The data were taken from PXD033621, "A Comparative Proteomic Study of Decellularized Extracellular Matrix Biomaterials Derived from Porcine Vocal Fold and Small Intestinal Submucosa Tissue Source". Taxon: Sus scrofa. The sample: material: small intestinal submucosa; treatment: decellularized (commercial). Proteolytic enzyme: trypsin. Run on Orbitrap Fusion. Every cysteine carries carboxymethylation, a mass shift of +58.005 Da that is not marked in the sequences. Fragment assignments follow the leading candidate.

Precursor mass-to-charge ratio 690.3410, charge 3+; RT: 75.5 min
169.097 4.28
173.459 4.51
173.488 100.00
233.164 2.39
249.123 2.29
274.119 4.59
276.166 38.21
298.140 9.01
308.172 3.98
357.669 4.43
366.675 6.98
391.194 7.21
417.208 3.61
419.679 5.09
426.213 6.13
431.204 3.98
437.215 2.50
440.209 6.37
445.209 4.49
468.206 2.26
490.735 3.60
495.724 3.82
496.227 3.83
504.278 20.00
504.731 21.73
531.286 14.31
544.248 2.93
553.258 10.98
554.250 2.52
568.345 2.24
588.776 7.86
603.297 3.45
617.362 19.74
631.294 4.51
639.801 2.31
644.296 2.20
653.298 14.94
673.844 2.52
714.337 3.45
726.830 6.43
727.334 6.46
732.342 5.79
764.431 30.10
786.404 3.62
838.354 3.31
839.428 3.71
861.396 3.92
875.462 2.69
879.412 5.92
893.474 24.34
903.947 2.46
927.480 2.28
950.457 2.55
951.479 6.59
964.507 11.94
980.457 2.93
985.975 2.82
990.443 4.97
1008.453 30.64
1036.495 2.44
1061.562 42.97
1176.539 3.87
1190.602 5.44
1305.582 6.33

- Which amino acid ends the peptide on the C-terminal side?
  Residue: arginine (R).

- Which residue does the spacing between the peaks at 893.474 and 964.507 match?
  Measured gap 71.033 versus residue mass 71.037: a match to alanine (A).

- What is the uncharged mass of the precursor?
  2068.001 Da, calculated as (m/z − 1.00728) × 3.

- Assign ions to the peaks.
  * 276.166 = y2
* 391.194 = y3
* 504.278 = y4
* 617.362 = y5
* 764.431 = y6
* 893.474 = y7
* 964.507 = y8
* 1061.562 = y9
* 531.286 = y9 2+
* 1190.602 = y10
* 308.172 = b3
* 437.215 = b4
* 631.294 = b6
* 732.342 = b7
* 366.675 = b7 2+
* 879.412 = b8
* 440.209 = b8 2+
* 1008.453 = b9
* 504.731 = b9 2+
* 553.258 = b10 2+
* 1176.539 = b11
* 588.776 = b11 2+
* 1305.582 = b12
* 653.298 = b12 2+
* 726.830 = b13 2+
* 875.462 = y7-H2O
* 714.337 = b7-H2O
* 357.669 = b7-H2O 2+
* 861.396 = b8-H2O
* 431.204 = b8-H2O 2+
* 990.443 = b9-H2O
* 495.724 = b9-H2O 2+
* 544.248 = b10-H2O 2+
* 644.296 = b12-H2O 2+
* 603.297 = a6
* 980.457 = a9
* 169.097 = internal PA
* 249.123 = internal TF
* 298.140 = internal EPA
* 445.209 = internal FEPA
* 496.227 = b9-H2O 2+ iso1
* 727.334 = b13 2+ iso1

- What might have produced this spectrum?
  GLHEGHTFEPAEFIIDTR (99%)

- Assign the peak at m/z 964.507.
  What appears at m/z 964.507 is y8, namely the last 8 residues (AEFIIDTR), charge 1+.

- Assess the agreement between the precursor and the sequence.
  The expected m/z is 690.3411, making the error -0.1 ppm.